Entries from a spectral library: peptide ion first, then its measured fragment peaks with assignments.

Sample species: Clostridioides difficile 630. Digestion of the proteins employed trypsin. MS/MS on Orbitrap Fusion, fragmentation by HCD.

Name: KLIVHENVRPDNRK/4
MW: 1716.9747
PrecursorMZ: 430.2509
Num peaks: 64
147.113 62 y1
166.061 86
185.165 198
197.165 246
199.181 725 int(LI-CO)
209.140 65 int(VH-CO)
220.109 60
225.160 182 b2-NH3
227.176 324 int(LI)
237.135 189 int(VH)
267.109 104 int(HE)
287.689 61 b5-NH3²⁺
289.162 576
338.244 187 b3-NH3
359.193 141
366.176 59 int(VHE)
379.524 302
393.971 66
400.231 89 y3-NH3
409.317 60
412.547 109
416.547 116
417.257 730 y3
422.222 744 y10³⁺
424.701 82
425.995 77 parent-NH3⁴⁺
435.731 185
437.312 114 b4-NH3
442.757 70 y7²⁺
450.242 78
454.339 93 b4
455.244 244 y11³⁺
473.236 60
491.255 139
492.939 74 y12³⁺
499.779 342 y8²⁺
500.253 522
501.245 173
530.635 82 y13³⁺
555.295 108 y9-H2O²⁺
555.789 173 y9-NH3²⁺
560.272 105
564.300 826 y9²⁺
568.782 600
582.302 117
609.310 68
609.808 85
612.317 60 y5-NH3
615.807 58
618.316 645
623.821 95 y10-H2O²⁺
624.317 245 y10-NH3²⁺
629.337 248 y5
632.829 944 y10²⁺
673.359 96 y11-H2O²⁺
673.853 169 y11-NH3²⁺
682.364 999 y11²⁺
687.355 71
697.350 69
711.343 266
738.906 141 y12²⁺
848.400 237
947.471 289
1110.565 59 y9-NH3
Conf.: high, 99%

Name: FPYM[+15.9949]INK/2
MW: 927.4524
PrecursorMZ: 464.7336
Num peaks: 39
147.112 290 y1
173.427 360
173.446 881
174.393 71
185.163 67
209.092 144
217.133 202 a2
226.118 220
230.081 190
233.128 538
237.090 135
244.128 221 y2-NH3
245.129 191 b2
261.124 353
261.155 390 y2
311.106 295
311.170 145
322.186 165
343.016 118
344.161 157
349.434 84
359.028 248
359.198 366 y6-CH4SO²⁺
360.027 192
361.026 999
374.239 231 y3
391.198 722 y6²⁺
408.156 693 int(PYM[+15.9949])
431.085 169
452.266 127
457.274 357 y4-CH4SO
521.271 298 y4
560.304 152
572.266 115
620.338 595 y5-CH4SO
684.341 638 y5
685.336 192
717.394 394 y6-CH4SO
781.393 370 y6
Conf.: high, 99%

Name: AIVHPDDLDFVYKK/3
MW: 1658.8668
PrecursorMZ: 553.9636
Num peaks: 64
147.113 287 y1
157.134 999 a2
166.061 303
173.437 719
175.120 150
181.134 100
185.129 322 b2
187.145 130
199.146 103
201.124 97
204.136 83
209.142 121 int(VH-CO)
213.088 87 int(PD)
219.150 170 int(FV-CO)
220.108 326
225.198 124
227.140 119
235.112 135
237.135 646 int(VH)
247.145 144 int(FV)
249.160 120
253.094 98
257.198 90 y2-H2O
263.105 132 int(DF)
272.172 96
275.208 384 y2
292.165 488 int(YK)
328.113 195 int(PDD)
342.709 120 y5²⁺
350.221 85 int(IVH)
362.176 125
366.180 91
393.262 167 a4
421.256 470 b4
438.270 593 y3
465.177 165 int(HPDD)
537.341 388 y4
556.224 286 int(PDDLD)
564.248 174
620.319 178 y10²⁺
679.843 132 y11-H2O²⁺
680.356 93
684.407 424 y5
688.846 101 y11²⁺
691.406 135
703.299 123 int(PDDLDF)
731.415 164
732.413 177
748.364 735 b7
792.350 196
799.434 394 y6
814.444 84
815.445 221
840.387 90
861.454 174 b8
879.456 148
880.440 110
886.482 103
912.518 91 y7
976.475 427 b9
1123.553 115 b10
1142.589 103 y9
1222.622 106 b11
1239.622 515 y10
Conf.: high, 99%

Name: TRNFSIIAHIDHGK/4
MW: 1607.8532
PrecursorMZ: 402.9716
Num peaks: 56
147.113 91 y1
166.062 52
173.128 263
173.424 136
173.443 999
175.120 66
181.109 90 int(AH-CO)
185.081 54
186.125 78 y2-H2O
192.076 86
194.885 43
195.088 117 int(HG)
195.116 43
199.181 134 int(II-CO)
204.134 201 y2
209.104 246 int(AH)
211.669 52
215.992 47
223.156 78 int(HI-CO)
227.175 76 int(II)
230.893 54
241.130 292 b2-NH3
246.140 176
246.969 46
251.152 84 int(HI)
253.094 153 int(DH)
258.157 215 b2
272.138 58
303.654 59 b5²⁺
314.633 57
322.188 210 int(IAH)
328.129 71
341.194 398 y3
344.204 187 a3
344.679 124 y6-H2O²⁺
347.908 54
348.163 78
353.685 327 y6²⁺
366.177 195 int(HID)
372.199 549 b3
373.197 120
389.204 150 y7²⁺
437.220 108
441.218 90
445.744 107 y8²⁺
456.221 217 y4
491.273 319 a4
519.268 315 b4
551.293 80 y5-H2O
569.304 363 y5
578.304 176 a5
588.289 185 b5-H2O
606.294 227 b5
649.306 102
706.365 135 y6
777.407 267 y7
Conf.: high, 99%